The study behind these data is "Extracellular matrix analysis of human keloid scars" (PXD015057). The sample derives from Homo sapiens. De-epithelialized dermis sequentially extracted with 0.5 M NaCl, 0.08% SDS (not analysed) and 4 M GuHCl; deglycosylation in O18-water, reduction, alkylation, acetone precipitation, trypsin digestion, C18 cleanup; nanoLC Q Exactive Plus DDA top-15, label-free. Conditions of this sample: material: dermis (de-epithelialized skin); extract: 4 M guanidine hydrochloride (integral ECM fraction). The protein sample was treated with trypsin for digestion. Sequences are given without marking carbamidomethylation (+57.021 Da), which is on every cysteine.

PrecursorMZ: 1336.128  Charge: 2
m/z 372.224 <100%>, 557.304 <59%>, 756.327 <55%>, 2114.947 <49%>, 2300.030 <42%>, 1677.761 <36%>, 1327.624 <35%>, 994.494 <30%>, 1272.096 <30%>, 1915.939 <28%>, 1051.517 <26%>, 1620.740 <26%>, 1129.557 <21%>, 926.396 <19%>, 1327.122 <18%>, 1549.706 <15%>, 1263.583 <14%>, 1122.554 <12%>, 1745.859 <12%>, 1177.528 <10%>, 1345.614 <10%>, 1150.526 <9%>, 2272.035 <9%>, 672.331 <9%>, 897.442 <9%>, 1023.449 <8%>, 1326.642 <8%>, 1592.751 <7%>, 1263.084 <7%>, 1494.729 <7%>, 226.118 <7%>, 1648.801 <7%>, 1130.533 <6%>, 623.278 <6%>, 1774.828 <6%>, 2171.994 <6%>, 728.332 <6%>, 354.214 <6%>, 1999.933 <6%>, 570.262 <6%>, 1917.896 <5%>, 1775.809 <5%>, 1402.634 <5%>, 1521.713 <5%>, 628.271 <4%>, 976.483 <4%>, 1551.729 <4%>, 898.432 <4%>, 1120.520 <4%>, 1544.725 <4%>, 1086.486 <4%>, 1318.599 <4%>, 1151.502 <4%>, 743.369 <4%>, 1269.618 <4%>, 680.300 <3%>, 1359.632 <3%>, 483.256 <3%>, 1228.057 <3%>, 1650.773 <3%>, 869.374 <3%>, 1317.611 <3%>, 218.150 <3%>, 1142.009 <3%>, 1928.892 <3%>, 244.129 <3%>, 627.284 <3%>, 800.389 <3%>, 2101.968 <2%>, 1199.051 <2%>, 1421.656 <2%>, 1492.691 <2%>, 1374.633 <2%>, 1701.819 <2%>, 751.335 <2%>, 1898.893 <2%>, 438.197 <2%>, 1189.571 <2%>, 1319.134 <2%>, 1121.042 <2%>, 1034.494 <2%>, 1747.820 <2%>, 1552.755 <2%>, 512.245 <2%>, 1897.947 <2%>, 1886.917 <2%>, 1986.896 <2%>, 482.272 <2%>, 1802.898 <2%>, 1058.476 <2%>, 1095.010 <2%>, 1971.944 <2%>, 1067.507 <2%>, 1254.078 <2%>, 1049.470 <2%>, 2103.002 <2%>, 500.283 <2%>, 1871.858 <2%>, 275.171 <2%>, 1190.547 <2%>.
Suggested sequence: GAP(ox)GDRGEP(ox)GPPGPAGFAGPPGADGQPGAK
Estimated probability: 0.55
Measured neutral mass: 2670.241 Da
Peak labels:
218.15  y(2) +AK
275.17  y(3) +G
372.22  y(4) +P
500.28  y(5) +Q
557.30  y(6) +G
672.33  y(7) +D
743.37  y(8) +A
800.39  y(9) +G
897.44  y(10) +P
994.49  y(11) +P
1051.52  y(12) +G
1122.55  y(13) +A
1269.62  y(14) +F
1326.64  y(15) +G
1494.73  y(17) +PA
1648.80  y(19) +PG
1745.86  y(20) +P
1802.90  y(21) +G
1915.94  y(22) +P(ox)
1129.56  y(25)^2+ +RGE
1272.10  y(28)^2+ +P(ox)GD
570.26  b(6)
627.28  b(7) +G
756.33  b(8) +E
869.37  b(9) +P(ox)
926.40  b(10) +G
1023.45  b(11) +P
1177.53  b(13) +PG
1345.61  b(15) +PA
1402.63  b(16) +G
1549.71  b(17) +F
1620.74  b(18) +A
1677.76  b(19) +G
1774.83  b(20) +P
1871.86  b(21) +P
1928.89  b(22) +G
1999.93  b(23) +A
2114.95  b(24) +D
1086.49  b(25)^2+ +G
2300.03  b(26) +Q
1150.53  b(26)^2+
1199.05  b(27)^2+ +P
1263.08  b(29)^2+ +GA
354.21  y(4)-H2O
483.26  y(5)-NH3
976.48  y(11)-H2O
1034.49  y(12)-NH3
1898.89  y(22)-NH3
1121.04  y(25)-NH3^2+
1263.58  y(28)-NH3^2+
1049.47  b(24)-NH3^2+
1142.01  b(26)-NH3^2+
1254.08  b(29)-H2O^2+
728.33  a(8)
1317.61  a(15)
1374.63  a(16)
1521.71  a(17)
1592.75  a(18)
2272.04  a(26)
1327.12  p-H2O^2+
1327.62  p-NH3^2+
226.12  QP internal
438.20  PPGAD internal
628.27  P(ox)GDRGE internal